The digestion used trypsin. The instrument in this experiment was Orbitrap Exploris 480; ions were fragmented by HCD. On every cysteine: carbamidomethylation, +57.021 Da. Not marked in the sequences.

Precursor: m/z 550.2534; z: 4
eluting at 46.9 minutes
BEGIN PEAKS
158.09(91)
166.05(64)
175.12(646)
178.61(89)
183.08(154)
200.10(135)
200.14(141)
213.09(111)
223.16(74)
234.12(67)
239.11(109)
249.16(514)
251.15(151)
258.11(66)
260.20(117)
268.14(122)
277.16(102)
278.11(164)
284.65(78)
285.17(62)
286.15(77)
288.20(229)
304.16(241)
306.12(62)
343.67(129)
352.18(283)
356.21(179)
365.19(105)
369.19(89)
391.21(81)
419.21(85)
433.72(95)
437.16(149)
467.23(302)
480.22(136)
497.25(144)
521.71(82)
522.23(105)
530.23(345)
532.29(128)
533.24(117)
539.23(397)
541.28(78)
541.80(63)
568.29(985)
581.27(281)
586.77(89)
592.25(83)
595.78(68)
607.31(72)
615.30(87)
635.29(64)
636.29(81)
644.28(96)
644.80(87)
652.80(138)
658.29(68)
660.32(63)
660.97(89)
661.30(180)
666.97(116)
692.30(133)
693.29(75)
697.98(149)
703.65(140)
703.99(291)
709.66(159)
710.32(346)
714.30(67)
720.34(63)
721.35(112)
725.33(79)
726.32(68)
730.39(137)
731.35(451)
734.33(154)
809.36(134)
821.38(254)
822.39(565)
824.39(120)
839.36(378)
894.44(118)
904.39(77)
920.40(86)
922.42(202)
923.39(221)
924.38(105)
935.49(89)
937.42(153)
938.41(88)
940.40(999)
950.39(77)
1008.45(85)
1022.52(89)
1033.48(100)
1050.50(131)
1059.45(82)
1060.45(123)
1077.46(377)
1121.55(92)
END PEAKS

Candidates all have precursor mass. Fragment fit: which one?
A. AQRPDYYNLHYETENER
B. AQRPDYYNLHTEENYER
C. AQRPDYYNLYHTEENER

B
The counts of b and y ions that match are 18 for A, 23 for B and 17 for C.

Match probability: 0.99
Peak assignments: 940.40 = y7, 568.29 = b5, 175.12 = y1, 731.35 = b6, 539.23 = y8++, 839.36 = y6, 1077.46 = y8, 710.32 = y5, 530.23 = y8-H2O++, 467.23 = y3, 581.27 = y4, 304.16 = y2, 356.21 = b3, 278.11 = internal-YN, 709.66 = y16+++, 734.33 = y11++, 183.08 = b2-NH3, 251.15 = internal-LH, 497.25 = internal-QRPD, 652.80 = y10++, 200.10 = b2, 809.36 = b13++, 692.30 = y5-H2O, 1060.45 = y8-NH3, 666.97 = y15+++, 213.09 = internal-PD, 239.11 = internal-HT, 365.19 = internal-NLH, 644.28 = y10-NH3++, 1121.55 = b9, 158.09 = y1-NH3, 369.19 = internal-RPD, 178.61 = b3++, 586.77 = y9-H2O++, 1008.45 = b8, 1059.45 = y8-H2O, 725.33 = y11-H2O++, 284.65 = b5++, 286.15 = y2-H2O, 693.29 = y5-NH3, 223.16 = internal-LH-CO, 595.78 = y9++